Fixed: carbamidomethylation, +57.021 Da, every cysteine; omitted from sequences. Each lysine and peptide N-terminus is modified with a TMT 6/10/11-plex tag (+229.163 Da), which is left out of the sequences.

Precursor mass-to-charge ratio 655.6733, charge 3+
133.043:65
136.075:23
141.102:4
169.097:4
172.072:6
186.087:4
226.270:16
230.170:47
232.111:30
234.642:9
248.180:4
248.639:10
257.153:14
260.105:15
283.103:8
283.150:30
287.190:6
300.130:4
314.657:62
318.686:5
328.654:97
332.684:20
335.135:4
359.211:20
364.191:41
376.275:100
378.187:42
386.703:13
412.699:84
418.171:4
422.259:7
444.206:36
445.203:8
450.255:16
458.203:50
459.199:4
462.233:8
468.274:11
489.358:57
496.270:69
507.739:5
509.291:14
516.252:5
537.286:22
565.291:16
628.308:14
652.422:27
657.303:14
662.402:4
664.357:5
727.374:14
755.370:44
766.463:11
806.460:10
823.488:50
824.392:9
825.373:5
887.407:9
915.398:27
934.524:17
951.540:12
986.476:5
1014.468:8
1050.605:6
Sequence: EHCVCVQGNYIK [0.99]
Monoisotopic mass: 1964.0014 Da
Share of listed intensity explained: 66%
Bond coverage: 11 of 11
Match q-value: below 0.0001
Protein's organism: Homo sapiens
Stretches of unproven order: none
Annotation:
* 133.043 = imm C(cam)
* 136.075 = imm Y
* 172.072 = internal GN
* 186.087 = internal QG
* 230.170 = intact tag
* 232.111 = internal CV-CO
* 248.639 = b2++
* 260.105 = internal CV
* 300.130 = internal QGN
* 328.654 = b3++
* 335.135 = internal GNY
* 359.211 = b1
* 376.275 = y1
* 378.187 = b4++
* 458.203 = b5++
* 468.274 = a2
* 489.358 = y2
* 496.270 = b2
* 507.739 = b6++
* 628.308 = a3
* 652.422 = y3
* 657.303 = b9++
* 727.374 = a4
* 755.370 = b4
* 766.463 = y4
* 806.460 = y5-NH3
* 823.488 = y5
* 887.407 = a5
* 915.398 = b5
* 934.524 = y6-NH3
* 951.540 = y6
* 986.476 = a6
* 1014.468 = b6
* 1050.605 = y7

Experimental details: The sample was sourced from Homo sapiens. Conditions of this sample: strain: SaOS-2; material: osteosarcoma cells; tmt mix: MST4 overexpression and empty vector control, three replicates each. The sample was digested using trypsin. Precursors were fragmented using HCD; instrument: Orbitrap Fusion.